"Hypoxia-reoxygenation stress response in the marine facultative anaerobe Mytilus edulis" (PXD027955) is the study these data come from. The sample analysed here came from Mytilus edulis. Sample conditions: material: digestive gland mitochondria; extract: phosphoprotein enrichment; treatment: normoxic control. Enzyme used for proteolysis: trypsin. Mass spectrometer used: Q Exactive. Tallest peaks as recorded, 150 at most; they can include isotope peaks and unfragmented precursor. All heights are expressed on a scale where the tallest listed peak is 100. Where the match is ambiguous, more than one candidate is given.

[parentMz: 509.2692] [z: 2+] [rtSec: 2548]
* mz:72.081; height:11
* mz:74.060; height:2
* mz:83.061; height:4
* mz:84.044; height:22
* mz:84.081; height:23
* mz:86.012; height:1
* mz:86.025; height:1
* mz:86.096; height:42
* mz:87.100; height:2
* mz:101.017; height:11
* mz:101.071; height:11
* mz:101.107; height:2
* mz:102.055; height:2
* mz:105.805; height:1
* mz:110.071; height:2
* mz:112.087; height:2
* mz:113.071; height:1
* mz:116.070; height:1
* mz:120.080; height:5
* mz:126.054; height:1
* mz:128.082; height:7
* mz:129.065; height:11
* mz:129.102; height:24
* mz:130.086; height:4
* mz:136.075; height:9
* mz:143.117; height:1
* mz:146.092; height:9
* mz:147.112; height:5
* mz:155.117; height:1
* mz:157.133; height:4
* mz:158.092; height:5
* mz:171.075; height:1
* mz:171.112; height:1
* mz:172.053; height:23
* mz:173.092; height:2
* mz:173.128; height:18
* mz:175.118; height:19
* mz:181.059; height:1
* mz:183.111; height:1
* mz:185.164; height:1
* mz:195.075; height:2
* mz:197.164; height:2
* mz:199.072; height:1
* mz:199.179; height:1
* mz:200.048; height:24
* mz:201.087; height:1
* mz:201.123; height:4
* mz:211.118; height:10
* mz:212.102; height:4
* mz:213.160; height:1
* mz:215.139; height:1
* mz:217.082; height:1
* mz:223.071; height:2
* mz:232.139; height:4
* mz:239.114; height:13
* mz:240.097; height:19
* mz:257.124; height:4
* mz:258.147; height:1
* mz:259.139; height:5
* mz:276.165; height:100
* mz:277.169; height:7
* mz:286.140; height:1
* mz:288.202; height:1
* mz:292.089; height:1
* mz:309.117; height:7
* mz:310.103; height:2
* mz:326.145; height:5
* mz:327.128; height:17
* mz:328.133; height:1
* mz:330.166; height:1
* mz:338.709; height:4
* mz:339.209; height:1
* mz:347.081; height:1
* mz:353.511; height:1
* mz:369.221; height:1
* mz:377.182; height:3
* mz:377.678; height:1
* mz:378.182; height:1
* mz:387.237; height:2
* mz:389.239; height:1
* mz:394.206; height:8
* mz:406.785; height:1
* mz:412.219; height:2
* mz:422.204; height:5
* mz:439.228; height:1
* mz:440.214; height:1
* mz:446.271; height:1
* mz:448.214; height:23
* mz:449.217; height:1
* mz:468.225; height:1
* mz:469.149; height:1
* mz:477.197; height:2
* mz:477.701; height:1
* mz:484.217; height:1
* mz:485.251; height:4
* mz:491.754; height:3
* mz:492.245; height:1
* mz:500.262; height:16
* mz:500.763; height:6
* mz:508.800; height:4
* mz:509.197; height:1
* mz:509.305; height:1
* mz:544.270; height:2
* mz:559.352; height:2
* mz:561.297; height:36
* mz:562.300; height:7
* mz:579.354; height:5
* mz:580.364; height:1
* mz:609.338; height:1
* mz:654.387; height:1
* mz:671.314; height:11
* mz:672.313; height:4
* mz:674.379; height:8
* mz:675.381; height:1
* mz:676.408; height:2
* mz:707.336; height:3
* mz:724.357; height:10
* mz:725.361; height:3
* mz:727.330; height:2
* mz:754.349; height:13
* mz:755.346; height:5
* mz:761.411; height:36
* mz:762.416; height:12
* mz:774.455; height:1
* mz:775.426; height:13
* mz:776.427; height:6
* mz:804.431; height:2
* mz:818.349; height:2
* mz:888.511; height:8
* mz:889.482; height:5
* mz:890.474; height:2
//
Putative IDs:
1) QQSILGDTR - high, 99%
Modifications: none
Molecular formula: C41H72N14O16
Precursor error: -1.2 ppm
Explained intensity: 56%
Backbone bonds with an ion: 6 of 8
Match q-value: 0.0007
Protein match: Ras GTPase-activating-like protein IQGAP1,Ras GTPase-activating-like protein IQGAP3,Ras GTPase-activating-like protein IQGAP2 (MEDL_30399, A0A8S3S8P5)
Protein positions: 1212-1220
Measured neutral mass: 1016.524 Da
Stretches of unproven order: G6-D7
Peak assignments:
175.118 → y1+
276.165 → y2+
448.214 → y4+
561.297 → y5+
674.379 → y6+
761.411 → y7+
257.124 → b2+
158.092 → y1-NH3+
259.139 → y2-NH3+
544.270 → y5-NH3+
239.114 → b2-H2O+
240.097 → b2-NH3+
326.145 → b3-H2O+
327.128 → b3-NH3+
439.228 → b4-H2O+
440.214 → b4-NH3+
609.338 → b6-H2O+
724.357 → b7-H2O+
101.071 → a1+
500.262 → prec-H2O++
143.117 → int. LG-CO
171.112 → int. LG
173.128 → int. SI-CO
183.111 → int. SI-H2O
199.072 → int. DT-H2O
201.123 → int. SI
217.082 → int. DT
286.140 → int. LGD
74.060 → imm(T)
84.044 → imm(Q-NH3)
86.096 → imm(L/I)
112.087 → imm(R-NH3)
87.100 → imm(L/I) isotope
277.169 → y2+ isotope
328.133 → b3-NH3+ isotope
449.217 → y4+ isotope
500.763 → prec-H2O++ isotope
562.300 → y5+ isotope
675.381 → y6+ isotope
725.361 → b7-H2O+ isotope
762.416 → y7+ isotope